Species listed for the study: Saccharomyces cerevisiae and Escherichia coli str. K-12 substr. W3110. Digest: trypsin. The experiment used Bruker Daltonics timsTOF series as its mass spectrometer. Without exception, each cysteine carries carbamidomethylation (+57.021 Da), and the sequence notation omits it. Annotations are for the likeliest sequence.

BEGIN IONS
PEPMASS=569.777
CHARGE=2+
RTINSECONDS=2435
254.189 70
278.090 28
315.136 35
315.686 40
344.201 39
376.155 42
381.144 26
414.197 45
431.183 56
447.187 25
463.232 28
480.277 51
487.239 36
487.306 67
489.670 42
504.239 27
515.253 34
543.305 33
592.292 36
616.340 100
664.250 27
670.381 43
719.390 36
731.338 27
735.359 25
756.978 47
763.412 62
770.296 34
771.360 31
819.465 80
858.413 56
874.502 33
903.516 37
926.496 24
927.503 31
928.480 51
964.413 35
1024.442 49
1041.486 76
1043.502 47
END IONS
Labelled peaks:
- y4, 487.306
- y5, 616.340
- y6, 763.412
- y8, 1041.486
- b3, 376.155
What it could be:
1. PDYFEQLAR - 98%
Bond coverage: 4 of 8; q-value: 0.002; Species: Escherichia coli; Stretches of unproven order: D2-Y3, Q6-R9